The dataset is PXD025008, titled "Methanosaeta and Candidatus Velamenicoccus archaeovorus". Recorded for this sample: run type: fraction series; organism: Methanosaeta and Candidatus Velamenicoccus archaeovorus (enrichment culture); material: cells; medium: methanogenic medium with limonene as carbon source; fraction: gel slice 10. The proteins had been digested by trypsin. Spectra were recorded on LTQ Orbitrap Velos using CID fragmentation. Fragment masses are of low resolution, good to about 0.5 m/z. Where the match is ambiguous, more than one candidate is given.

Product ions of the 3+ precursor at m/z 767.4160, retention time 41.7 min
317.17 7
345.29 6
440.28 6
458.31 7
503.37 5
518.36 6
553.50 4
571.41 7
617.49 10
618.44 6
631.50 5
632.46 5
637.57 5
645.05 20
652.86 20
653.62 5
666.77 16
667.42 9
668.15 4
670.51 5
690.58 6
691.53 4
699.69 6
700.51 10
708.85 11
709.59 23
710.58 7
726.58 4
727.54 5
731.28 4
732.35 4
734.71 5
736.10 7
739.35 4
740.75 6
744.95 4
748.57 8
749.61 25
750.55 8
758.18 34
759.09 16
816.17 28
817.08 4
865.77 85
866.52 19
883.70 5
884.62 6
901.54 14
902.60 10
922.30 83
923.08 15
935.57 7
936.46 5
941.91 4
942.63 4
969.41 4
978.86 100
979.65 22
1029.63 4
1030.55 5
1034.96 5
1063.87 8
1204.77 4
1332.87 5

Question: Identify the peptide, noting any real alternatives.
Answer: SSGILIVDVKPQKDAESDAISK (confidence 0.99)

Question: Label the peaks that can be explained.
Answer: 345.29: b4; 440.28: b5-H2O; 458.31: b5; 553.50: b6-H2O; 571.41: b6; 645.05: y12^2; 670.51: b7; 708.85: y13^2; 749.61: y7; 750.55: y7 13C; 758.18: y14^2; 816.17: y15^2; 865.77: y16^2; 866.52: b9-H2O; 922.30: y17^2; 935.57: y9; 936.46: y9 13C; 978.86: y18^2; 1063.87: y20^2 or y10

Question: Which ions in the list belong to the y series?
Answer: y7, y9, y12, y13, y14, y15, y16, y17 and y18.

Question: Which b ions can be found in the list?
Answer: b4, b5, b6 and b7.

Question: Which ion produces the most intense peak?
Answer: The peak at m/z 978.86 is assigned to y18^2, which represents the last 18 residues (LIVDVKPQKDAESDAISK), charge 2+.

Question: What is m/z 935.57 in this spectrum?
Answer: The annotation at m/z 935.57 is y9, which stands for the last 9 residues (DAESDAISK), charge 1+.